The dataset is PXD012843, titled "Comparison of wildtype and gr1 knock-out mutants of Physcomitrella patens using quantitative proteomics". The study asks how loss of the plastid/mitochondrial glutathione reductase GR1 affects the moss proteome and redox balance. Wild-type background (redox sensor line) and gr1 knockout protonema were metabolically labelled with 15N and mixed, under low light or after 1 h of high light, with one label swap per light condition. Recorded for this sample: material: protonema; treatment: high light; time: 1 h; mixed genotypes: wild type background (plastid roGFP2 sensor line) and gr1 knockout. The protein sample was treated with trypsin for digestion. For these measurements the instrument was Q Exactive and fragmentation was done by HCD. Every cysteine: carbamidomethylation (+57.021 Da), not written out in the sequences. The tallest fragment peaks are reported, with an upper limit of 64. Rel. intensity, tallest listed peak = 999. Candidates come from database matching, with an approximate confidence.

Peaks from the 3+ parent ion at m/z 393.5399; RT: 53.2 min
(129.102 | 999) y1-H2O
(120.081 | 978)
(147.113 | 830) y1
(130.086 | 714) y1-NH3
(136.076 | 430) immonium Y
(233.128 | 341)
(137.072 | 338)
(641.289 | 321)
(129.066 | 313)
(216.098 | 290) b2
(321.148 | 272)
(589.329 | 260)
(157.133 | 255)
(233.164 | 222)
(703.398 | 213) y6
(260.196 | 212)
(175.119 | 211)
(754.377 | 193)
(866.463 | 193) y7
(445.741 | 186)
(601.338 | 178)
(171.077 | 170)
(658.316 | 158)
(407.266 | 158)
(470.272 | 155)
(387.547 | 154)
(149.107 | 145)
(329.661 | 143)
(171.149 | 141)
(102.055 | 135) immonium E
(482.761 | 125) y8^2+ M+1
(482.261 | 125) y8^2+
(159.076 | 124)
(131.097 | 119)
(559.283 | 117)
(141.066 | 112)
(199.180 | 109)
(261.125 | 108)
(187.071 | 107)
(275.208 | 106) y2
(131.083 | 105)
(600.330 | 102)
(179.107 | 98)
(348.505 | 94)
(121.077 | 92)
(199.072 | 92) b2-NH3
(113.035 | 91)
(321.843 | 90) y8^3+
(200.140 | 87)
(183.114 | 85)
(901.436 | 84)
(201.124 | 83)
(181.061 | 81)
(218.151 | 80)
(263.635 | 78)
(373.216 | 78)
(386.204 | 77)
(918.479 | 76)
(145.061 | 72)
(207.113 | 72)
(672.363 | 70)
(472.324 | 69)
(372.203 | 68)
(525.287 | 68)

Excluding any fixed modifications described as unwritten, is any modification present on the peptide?
None.

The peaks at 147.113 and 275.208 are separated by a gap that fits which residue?
The gap amounts to 128.095; the matching residue is lysine (K) at residue mass 128.095.

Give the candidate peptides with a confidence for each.
1. TNPYADELKK: 0.99